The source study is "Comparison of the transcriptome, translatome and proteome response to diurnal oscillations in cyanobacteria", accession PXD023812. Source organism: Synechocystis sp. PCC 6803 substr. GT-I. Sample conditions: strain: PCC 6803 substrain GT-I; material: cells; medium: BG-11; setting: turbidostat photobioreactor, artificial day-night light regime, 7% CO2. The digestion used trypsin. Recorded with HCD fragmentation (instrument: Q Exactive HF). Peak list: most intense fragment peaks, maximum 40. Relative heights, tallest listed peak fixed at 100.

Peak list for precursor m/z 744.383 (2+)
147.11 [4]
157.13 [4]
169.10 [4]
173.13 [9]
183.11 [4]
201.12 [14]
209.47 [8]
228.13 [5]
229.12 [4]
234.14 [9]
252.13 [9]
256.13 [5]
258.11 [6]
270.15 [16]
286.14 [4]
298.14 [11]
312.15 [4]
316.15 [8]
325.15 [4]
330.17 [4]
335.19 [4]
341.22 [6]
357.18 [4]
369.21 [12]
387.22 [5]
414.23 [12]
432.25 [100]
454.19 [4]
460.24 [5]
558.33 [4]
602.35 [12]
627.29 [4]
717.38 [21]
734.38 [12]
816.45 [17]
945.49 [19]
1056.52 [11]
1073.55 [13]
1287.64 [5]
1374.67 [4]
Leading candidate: LSS(fo)VQEVDGIPTSK (prob. 0.90)
Elemental formula: C63H106N16O25; Explained intensity: 76%; Bond coverage: 12 of 13; Protein: Protein MrgA (mrgA, P73321); Residues: 88-101
Fragment matches: y1 (147.11), a2 (173.13), b2-H2O (183.11), b2 (201.12), int(VQ) (228.13), int(EV) (229.12), y2 (234.14), int(QE) (258.11), int(DGI) (286.14), b3-H2O (298.14), b3 (316.15), y3 (335.19), int(VQE) (357.18), int(GIPT) (369.21), y4-H2O (414.23), y4 (432.25), y6 (602.35), y7 (717.38), y8 (816.45), y9 (945.49), b10 (1056.52), y10 (1073.55), y12 (1287.64), y13 (1374.67)